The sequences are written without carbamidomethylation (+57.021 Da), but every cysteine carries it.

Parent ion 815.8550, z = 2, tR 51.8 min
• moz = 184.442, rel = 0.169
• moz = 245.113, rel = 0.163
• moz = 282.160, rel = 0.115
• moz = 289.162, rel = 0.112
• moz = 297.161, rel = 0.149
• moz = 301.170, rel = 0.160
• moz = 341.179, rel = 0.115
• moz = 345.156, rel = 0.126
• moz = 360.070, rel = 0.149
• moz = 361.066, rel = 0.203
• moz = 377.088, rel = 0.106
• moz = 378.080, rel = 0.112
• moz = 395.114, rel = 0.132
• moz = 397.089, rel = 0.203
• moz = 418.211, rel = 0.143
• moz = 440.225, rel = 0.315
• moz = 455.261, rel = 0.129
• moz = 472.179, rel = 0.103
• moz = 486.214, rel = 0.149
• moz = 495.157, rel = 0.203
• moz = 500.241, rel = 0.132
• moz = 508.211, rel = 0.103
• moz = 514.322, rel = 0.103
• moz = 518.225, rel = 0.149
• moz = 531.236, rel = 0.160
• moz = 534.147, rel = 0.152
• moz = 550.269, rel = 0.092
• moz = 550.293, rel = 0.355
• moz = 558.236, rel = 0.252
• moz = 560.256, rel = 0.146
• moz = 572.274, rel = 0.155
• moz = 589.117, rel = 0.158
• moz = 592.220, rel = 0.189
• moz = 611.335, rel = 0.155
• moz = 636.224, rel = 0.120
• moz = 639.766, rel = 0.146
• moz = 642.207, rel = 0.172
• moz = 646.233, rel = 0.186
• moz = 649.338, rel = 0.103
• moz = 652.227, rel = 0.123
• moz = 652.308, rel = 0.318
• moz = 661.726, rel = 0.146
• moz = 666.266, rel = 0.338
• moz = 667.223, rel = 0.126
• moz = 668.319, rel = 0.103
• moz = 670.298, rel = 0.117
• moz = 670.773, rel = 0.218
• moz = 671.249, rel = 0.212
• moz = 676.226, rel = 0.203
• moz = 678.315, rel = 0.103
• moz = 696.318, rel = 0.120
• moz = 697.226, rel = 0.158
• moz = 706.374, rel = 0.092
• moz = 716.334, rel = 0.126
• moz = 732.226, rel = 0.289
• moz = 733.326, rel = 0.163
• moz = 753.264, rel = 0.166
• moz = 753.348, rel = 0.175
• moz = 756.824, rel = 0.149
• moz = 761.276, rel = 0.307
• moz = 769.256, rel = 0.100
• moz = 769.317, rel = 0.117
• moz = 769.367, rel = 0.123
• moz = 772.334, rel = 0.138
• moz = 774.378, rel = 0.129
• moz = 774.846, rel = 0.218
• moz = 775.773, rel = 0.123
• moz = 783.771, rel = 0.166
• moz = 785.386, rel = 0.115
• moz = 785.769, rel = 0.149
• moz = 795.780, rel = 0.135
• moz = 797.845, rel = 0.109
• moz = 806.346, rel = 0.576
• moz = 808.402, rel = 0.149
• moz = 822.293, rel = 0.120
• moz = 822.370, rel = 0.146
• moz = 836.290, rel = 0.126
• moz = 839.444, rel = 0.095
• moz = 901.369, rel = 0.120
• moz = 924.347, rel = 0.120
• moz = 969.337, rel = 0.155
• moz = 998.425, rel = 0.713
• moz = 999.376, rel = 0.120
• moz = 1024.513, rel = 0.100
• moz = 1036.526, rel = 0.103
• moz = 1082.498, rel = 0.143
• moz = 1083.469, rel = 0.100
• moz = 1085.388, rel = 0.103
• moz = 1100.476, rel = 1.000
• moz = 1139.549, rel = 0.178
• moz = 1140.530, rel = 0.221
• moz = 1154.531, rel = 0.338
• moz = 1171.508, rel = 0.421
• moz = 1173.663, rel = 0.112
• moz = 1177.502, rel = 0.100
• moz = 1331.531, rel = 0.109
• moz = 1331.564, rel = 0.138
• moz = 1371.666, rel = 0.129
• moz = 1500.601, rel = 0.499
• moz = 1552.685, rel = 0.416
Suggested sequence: LWCATTSDFDADTK, good
Chemical formula: C70H103N17O26S; Calculated mass: 1629.6981 Da; Share of listed intensity explained: 17%; Precursor neutral mass: 1629.695 Da
Fragment annotation:
696.318,y6
1100.476,y10
1171.508,y11
1331.531,y12
666.266,y12++
531.236,b4
733.326,b6
678.315,y6-H2O
1083.469,y10-NH3
1500.601,y13-NH3
282.160,b2-H2O

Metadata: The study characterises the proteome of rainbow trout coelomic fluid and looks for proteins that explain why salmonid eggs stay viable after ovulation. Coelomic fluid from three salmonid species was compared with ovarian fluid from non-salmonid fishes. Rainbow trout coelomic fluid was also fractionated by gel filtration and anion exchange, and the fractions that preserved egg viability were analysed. Proteins were proteolysed with trypsin. The mass spectrometer was timsTOF Pro.